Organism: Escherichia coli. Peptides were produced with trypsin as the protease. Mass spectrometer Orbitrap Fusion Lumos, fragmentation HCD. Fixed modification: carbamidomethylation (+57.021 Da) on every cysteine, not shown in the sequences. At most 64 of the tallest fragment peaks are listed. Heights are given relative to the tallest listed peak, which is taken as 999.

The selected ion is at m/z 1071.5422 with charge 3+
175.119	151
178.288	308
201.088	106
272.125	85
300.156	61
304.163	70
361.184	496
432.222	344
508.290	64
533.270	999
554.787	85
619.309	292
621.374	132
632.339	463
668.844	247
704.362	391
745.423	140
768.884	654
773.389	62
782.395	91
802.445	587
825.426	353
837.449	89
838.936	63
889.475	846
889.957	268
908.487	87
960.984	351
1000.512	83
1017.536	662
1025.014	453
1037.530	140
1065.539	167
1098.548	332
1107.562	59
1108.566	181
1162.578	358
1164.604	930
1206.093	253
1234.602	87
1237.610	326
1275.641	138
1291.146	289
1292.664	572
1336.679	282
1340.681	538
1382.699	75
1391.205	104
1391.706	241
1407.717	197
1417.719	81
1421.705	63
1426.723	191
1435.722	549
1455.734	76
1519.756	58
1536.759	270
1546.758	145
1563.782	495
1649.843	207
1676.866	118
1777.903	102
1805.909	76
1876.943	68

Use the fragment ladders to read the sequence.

A neutral mass of 3211.605 Da follows from the precursor at m/z 1071.5422 with charge 3+.

y series from the C-terminal end, starting value H2O + H+ (19.018):
y1 175.119: +156.101 = R
y2 304.163: +129.044 = E
y3 361.184: +57.021 = G
y4 432.222: +71.038 = A
y5 533.270: +101.048 = T
y6 632.339: +99.069 = V
y7 745.423: +113.084 = L/I
y8 802.445: +57.022 = G
y9 889.475: +87.030 = S
y10 1017.536: +128.061 = Q
y11 1164.604: +147.068 = F
y12 1292.664: +128.060 = Q
y13 1435.722: +143.058 = E(+14.02)
y14 1563.782: +128.060 = Q
y15 1676.866: +113.084 = L/I
y16 1805.909: +129.043 = E
y17 1876.943: +71.034 = A
Whole peptide (MH+) minus the last y ion: 1335.67 = a gap, left open

b series, N-terminal residue first, counted from a proton (1.007):
b? 508.290: +507.283 = a gap, left open
b? 621.374: +113.084 = L/I
b? 837.449: +216.075 = a gap that could be D + T, or E + S
b? 908.487: +71.038 = A
b? 1037.530: +129.043 = E
b? 1108.566: +71.036 = A
b? 1237.610: +129.044 = E
b? 1336.679: +99.069 = V
b? 1407.717: +71.038 = A
b? 1536.759: +129.042 = E
b? 1649.843: +113.084 = L/I
b? 1777.903: +128.060 = Q

These singly charged ions give only part of the sequence: <gap 507.283>L<gap 216.075>AEAEVAELQE[Methyl]QFQSGLVTAGER. Mass does not tell L from I, so L stands for either.

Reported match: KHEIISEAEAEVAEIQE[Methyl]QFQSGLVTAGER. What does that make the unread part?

Gap 507.283 -> KHEI (507.281)
Gap 216.075 -> SE (216.075)
Total: 3211.600 Da calculated, 3211.605 Da from the precursor.

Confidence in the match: fairly confident, 90%
Ion assignments: 533.270 [y5], 1164.604 [y11], 889.475 [y9], 1017.536 [y10], 768.884 [b14^2+], 802.445 [y8], 1292.664 [y12], 1435.722 [y13], 1340.681 [b24^2+], 361.184 [y3], 1563.782 [y14], 632.339 [y6], 1025.014 [b18^2+], 704.362 [b13^2+], 1162.578 [b20^2+], 825.426 [b15^2+], 960.984 [b17^2+], 432.222 [y4], 1098.548 [b19^2+], 1237.610 [b11], 619.309 [b11^2+], 1291.146 [b23^2+], 1336.679 [b12], 1536.759 [b14], 1206.093 [b21^2+], 668.844 [b12^2+], 1391.706 [b25^2+ iso1], 1649.843 [b15], 1407.717 [b13], 1426.723 [b26^2+], 1108.566 [b10], 1065.539 [p-18^3+], 175.119 [y1], 1546.758 [y14-17], 1037.530 [b9], 745.423 [y7], 1275.641 [y12-17], 621.374 [b5], 1676.866 [y15], 201.088 [internal EA], 1391.205 [b25^2+], 1777.903 [b16], 782.395 [y14^2+], 837.449 [b7], 1234.602 [b22^2+], 908.487 [b8], 554.787 [b10^2+], 272.125 [internal QE[Methyl]], 1000.512 [y10-17], 1417.719 [y13-18], 1805.909 [y16], 1382.699 [b25-17^2+], 304.163 [y2], 1876.943 [y17], 508.290 [b4], 838.936 [y15^2+], 773.389 [y14-18^2+], 300.156 [internal AEV], 1519.756 [b28^2+]